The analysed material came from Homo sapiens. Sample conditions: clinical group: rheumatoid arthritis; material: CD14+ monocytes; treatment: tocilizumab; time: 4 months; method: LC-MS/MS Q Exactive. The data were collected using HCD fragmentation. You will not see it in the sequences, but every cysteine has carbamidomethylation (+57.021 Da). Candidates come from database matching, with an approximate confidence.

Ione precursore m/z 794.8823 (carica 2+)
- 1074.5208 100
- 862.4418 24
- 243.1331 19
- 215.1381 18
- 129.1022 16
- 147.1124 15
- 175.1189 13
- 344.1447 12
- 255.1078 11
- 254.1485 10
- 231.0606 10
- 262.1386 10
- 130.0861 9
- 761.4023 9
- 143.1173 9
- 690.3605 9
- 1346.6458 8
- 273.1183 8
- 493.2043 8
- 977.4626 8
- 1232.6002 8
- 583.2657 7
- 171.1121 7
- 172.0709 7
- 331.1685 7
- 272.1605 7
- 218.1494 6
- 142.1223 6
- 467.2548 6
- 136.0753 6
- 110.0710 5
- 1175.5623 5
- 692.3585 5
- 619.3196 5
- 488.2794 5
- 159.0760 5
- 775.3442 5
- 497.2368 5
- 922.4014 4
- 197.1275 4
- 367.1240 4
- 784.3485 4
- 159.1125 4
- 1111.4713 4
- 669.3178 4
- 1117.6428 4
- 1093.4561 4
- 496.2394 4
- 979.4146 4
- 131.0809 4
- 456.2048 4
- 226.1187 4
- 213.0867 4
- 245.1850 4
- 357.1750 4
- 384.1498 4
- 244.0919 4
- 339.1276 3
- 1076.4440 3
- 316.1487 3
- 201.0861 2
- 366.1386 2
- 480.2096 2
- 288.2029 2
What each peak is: 175.1189: y1, 488.2794: y4, 619.3196: y5, 690.3605: y6, 761.4023: y7, 862.4418: y8, 977.4626: y9, 1074.5208: y10, 1175.5623: y11, 1232.6002: y12, 1346.6458: y13, 243.1331: b2, 357.1750: b3, 497.2368: b5-H2O, 215.1381: a2, 131.0809: internal-GT-CO, 159.0760: internal-GT, 172.0709: internal-NG, 213.0867: internal-PD, 244.0919: internal-EN, 255.1078: internal-NGT-H2O, 273.1183: internal-NGT, 456.2048: internal-PDTAA
Leading candidate: LENGTPDTAAMALER
Estimated confidence: confident, 99%
Mods: none
Molecular formula: C65H109N19O25S
Organism: Homo sapiens
Observed mass: 1587.750 Da
Stretches of unproven order: L1-E2, A12-E14